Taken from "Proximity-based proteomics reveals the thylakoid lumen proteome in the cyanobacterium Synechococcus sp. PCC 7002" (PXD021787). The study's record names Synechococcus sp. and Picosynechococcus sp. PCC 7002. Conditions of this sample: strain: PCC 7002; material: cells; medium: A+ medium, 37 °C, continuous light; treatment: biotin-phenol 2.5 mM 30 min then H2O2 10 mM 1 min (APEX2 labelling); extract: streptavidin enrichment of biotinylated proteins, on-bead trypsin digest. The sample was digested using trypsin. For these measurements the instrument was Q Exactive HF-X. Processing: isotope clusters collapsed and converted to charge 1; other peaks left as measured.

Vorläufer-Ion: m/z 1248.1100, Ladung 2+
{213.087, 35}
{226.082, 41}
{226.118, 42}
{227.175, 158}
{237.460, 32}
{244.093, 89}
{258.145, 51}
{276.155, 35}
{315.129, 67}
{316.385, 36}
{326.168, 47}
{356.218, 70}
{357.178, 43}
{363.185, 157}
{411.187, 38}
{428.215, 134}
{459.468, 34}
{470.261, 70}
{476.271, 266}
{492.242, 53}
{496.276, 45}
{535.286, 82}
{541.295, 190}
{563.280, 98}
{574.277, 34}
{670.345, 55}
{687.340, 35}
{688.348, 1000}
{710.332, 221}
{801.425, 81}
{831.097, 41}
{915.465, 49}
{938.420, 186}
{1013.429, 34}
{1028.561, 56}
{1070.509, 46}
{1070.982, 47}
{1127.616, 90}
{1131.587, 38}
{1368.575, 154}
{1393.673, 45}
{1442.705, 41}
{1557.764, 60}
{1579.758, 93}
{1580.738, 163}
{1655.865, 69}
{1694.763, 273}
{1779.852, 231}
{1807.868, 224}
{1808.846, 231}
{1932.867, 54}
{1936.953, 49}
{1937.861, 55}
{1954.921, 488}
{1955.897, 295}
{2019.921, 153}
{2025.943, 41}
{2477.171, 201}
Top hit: IIENAPYDSVEDVLNIPDLSEK, carrying a sodium ion in place of a proton (+21.982 Da) at an undetermined site, very likely
Source protein: Photosystem II extrinsic protein U (psbU, P74765); Position in protein: 84-105; Measured neutral mass: 2494.205 Da
Labelled peaks:
213.087: internal PD
226.082: internal EN-H2O
227.175: b2
244.093: internal EN
258.145: y2-H2O
276.155: y2
315.129: internal ENA
326.168: internal IPD
356.218: b3
357.178: internal IEN
363.185: y3
428.215: internal IENA
470.261: b4
476.271: y4
541.295: b5
574.277: y5-NH3
670.345: y6-H2O
688.348: y6
801.425: b7
915.465: y8
1028.561: y9
1070.509: y19++
1127.616: y10
1368.575: b12
1393.673: y12
1579.758: y14
1580.738: b14
1694.763: b15
1807.868: b16
1937.861: y17-NH3
1954.921: y17
2019.921: b18
2025.943: y18